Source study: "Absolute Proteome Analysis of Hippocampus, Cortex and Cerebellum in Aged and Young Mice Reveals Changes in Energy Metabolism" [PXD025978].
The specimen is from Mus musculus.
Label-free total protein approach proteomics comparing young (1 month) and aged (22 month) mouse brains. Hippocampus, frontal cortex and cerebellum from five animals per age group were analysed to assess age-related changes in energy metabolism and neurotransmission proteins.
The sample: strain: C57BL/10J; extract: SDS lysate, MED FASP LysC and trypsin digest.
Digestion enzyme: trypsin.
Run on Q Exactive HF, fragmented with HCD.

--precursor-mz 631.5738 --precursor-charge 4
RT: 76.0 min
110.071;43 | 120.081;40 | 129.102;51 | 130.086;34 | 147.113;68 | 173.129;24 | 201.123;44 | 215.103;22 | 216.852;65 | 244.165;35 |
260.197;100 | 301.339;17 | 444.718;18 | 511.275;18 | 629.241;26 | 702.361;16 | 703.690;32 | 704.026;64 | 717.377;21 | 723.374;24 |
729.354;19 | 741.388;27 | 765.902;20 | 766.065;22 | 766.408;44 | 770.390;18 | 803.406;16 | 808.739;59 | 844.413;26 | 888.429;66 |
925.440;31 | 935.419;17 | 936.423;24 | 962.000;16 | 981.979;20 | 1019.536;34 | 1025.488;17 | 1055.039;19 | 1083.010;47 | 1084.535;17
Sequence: VN[Deamidated]SLGETAQRLIQSHPESAEDLK
Confidence: strong, 90%
Molecular formula: C106H175N31O40 | Backbone bonds with an ion: 9 of 22 | Source protein: Spectrin alpha chain, non-erythrocytic 1 (Sptan1, P16546) | Taxon: Mus musculus | Residues the ladder does not order: G5-E6, T7-S14, P16-D21
Peak assignments: imm H 110.07; y1-18 129.10; y1-17 130.09; y1 147.11; internal SL-28 173.13; internal SL 201.12; b2 215.10; y2 260.20; y8^2 444.72; internal PESAED 629.24; y19^3 703.69; y19^3+i 704.03; y20^3 741.39; y21^3 770.39; y22^3 808.74; y8 888.43; y17^2 962.00; y9 1025.49; y19^2 1055.04